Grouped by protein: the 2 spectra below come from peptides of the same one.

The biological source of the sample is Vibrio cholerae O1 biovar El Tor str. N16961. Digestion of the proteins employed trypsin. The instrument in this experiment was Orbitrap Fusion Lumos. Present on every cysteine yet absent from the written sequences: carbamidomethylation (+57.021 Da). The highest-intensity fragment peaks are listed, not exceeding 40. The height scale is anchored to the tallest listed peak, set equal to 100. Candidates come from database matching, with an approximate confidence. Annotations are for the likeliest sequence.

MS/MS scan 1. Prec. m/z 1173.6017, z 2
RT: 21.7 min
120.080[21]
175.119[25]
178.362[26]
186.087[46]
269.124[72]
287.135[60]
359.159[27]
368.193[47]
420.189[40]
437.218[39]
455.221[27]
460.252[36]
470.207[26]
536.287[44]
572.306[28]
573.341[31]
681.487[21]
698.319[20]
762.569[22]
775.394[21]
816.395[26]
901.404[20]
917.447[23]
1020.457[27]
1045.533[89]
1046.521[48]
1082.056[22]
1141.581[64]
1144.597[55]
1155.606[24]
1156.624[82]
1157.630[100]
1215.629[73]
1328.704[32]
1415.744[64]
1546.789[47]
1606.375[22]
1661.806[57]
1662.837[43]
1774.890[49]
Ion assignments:
m/z 186.087: b2
m/z 269.124: b3-H2O
m/z 287.135: b3
m/z 368.193: b4-H2O
m/z 455.221: b5-H2O
m/z 572.306: b6
m/z 775.394: y7
m/z 1045.533: y10
m/z 1144.597: y11
m/z 1215.629: y12
m/z 1328.704: y13
m/z 1415.744: b15
m/z 1546.789: y15
m/z 1661.806: y16
m/z 1774.890: y17
Peptide: GQTVSVIDMSLAVGGRPTTDVDK
Probability: 0.99

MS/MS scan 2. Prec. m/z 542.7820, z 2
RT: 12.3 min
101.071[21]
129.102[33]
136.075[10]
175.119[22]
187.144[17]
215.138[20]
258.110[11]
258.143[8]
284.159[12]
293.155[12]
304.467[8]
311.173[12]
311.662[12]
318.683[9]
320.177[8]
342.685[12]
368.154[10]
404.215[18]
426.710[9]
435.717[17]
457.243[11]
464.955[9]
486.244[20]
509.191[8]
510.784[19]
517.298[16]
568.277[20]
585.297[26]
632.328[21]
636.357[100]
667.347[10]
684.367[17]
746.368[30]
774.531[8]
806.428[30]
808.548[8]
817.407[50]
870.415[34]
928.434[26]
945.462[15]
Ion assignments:
m/z 175.119: y1
m/z 187.144: a2
m/z 215.138: b2
m/z 284.159: b3-H2O
m/z 318.683: y5^2
m/z 426.710: y7-H2O^2
m/z 435.717: y7^2
m/z 486.244: y8^2
m/z 510.784: p-CH4SO^2
m/z 636.357: y5
m/z 806.428: y7-CH4SO
m/z 870.415: y7
Peptide: LTSM(+15.99)PNLHR
Probability: 0.95
Apparently also in the isolation window: AKEQQVQANDLQEK, 3+, precursor 543.61. Ions: y3 404.215, b4 457.243, y4 517.298, b5 585.297, y5 632.328, b6 684.367, y6 746.368, y7 817.407, y8 945.462

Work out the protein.
Chemotaxis protein CheV (VC_2202, Q9KQ05).

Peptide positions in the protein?
LTSMPNLHR (49-57), GQTVSVIDMSLAVGGRPTTDVDK (67-89).

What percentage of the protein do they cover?
Covered: 32 of 308 residues = 10%.